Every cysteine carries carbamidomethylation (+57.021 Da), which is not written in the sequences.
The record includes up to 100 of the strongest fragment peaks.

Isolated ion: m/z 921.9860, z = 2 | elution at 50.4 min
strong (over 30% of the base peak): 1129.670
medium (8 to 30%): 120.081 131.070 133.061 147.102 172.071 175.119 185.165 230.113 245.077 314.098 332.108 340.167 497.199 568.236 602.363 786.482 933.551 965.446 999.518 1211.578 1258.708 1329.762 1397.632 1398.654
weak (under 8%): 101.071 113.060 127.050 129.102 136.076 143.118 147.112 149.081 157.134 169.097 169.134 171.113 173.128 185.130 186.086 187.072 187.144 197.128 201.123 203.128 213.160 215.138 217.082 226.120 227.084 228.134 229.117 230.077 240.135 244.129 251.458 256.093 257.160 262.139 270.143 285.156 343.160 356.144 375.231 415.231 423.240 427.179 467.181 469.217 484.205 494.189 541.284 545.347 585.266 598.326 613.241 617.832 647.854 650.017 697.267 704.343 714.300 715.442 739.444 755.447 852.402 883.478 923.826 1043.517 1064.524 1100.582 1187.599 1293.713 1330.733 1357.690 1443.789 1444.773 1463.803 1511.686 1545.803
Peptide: GNLDNAEPVFAIGGLSLR, 0.99
Theoretical neutral mass: 1841.9636 Da; Bond coverage: 13 of 17; Observed mass: 1841.957 Da
Fragment matches: 120.081 (F immonium) | 172.071 (b2) | 175.119 (y1) | 228.134 (IGG internal) | 257.160 (a3) | 285.156 (b3) | 343.160 (NLD internal) | 375.231 (y3) | 415.231 (PVFA internal) | 497.199 (b5-NH3) | 545.347 (y5) | 568.236 (b6-NH3) | 585.266 (b6) | 602.363 (y6) | 697.267 (b7-NH3) | 714.300 (b7) | 715.442 (y7) | 786.482 (y8) | 933.551 (y9) | 1129.670 (y11) | 1258.708 (y12) | 1329.762 (y13) | 1443.789 (y14)

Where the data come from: The protein sample was treated with trypsin for digestion. Fragmentation: HCD; instrument: Q Exactive HF.